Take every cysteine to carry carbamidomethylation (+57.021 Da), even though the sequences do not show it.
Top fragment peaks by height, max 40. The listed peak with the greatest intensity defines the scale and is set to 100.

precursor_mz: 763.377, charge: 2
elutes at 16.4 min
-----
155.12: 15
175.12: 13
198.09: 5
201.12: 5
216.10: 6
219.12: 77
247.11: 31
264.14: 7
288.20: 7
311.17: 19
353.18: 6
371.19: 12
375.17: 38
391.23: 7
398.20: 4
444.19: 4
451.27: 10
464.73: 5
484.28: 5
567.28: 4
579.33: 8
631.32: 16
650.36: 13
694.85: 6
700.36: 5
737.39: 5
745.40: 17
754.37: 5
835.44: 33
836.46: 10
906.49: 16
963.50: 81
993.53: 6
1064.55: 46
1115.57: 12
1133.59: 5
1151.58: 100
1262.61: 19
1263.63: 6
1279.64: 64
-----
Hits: {"M(+15.99)VQSTGAANAQYLR": "almost certain, 99%"}
Mods: oxidation on M1
Intensity explained: 83%
Neutral mass: 1524.739 Da
Order not fixed by the main ion series: M1-V2, A8-N9
Fragment matches: y11 = 1151.58 | y9 = 963.50 | a2 = 219.12 | y12 = 1279.64 | y10 = 1064.55 | b3 = 375.17 | y7 = 835.44 | b2 = 247.11 | b3-CH4SO = 311.17 | y12-NH3 = 1262.61 | y12-H2O^2 = 631.32 | y8 = 906.49 | y1 = 175.12 | y5 = 650.36 | y3 = 451.27 | y4 = 579.33 | y2 = 288.20 | int(QS) = 216.10 | y11-H2O = 1133.59 | precursor-H2O^2 = 754.37 | int(QS-H2O) = 198.09 | b4-H2O = 444.19 | b4-CH4SO = 398.20 | y11-H2O^2 = 567.28

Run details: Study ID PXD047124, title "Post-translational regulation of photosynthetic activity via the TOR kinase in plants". This sample is of Nicotiana benthamiana origin. Conditions of this sample: material: leaf; treatment: biotin labelling; extract: streptavidin enrichment of biotinylated proteins. Enzymatic digestion was performed using trypsin. Instrument: Q Exactive, HCD.